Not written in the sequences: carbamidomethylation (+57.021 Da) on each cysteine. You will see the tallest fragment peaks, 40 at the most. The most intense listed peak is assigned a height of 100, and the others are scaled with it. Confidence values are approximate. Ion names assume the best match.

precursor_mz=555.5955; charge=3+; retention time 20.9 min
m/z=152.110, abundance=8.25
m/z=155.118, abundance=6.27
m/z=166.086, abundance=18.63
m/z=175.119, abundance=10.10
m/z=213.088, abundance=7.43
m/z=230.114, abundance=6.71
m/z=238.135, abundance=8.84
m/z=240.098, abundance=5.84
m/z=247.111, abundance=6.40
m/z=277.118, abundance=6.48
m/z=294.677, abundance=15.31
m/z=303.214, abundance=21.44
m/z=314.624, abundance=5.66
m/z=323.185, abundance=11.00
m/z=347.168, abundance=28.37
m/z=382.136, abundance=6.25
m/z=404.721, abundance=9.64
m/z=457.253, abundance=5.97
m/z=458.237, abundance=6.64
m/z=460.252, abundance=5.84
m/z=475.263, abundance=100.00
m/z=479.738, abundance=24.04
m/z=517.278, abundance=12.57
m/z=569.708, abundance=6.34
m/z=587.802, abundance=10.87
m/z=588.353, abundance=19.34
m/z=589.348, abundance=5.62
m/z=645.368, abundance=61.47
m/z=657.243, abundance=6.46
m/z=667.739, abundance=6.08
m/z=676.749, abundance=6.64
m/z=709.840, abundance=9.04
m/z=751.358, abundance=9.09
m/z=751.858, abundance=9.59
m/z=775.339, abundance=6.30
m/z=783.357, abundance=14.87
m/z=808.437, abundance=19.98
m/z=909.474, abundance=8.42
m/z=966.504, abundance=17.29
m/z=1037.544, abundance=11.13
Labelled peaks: y2 = 303.214, y2(2+) = 152.110, y4 = 475.263, y4(2+) = 238.135, y5 = 588.353, y5(2+) = 294.677, y6 = 645.368, y6(2+) = 323.185, y7 = 808.437, y7(2+) = 404.721, y8 = 909.474, y9 = 966.504, y10 = 1037.544, y11(2+) = 587.802, y13(2+) = 709.840, y14(2+) = 783.357, b2 = 247.111, b5(2+) = 314.624, y4-H2O = 457.253, y4-NH3 = 458.237, y14-CH4SO(2+) = 751.358, internal-AGT = 230.114, internal-EDH = 382.136, y14-CH4SO(2+) isotope = 751.858
ID: VM[Oxidation]EDHAGTYGLGDRK
P(correct): 99%
Modifications: oxidation on M2
Formula: C69H109N21O25S
Calculated monoisotopic mass: 1663.7624 Da
Matched intensity: 71%
Cleavages seen: 11 of 14
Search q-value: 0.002
Species: Homo sapiens
Observed mass: 1663.765 Da
Residues whose order the peaks leave open: E3-D4, G12-D13, R14-K15

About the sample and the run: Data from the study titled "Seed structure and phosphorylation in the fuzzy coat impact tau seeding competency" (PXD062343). The sample derives from Homo sapiens. Digestion protease: trypsin. Fragmentation was carried out by HCD, with Orbitrap Exploris 480 as the instrument.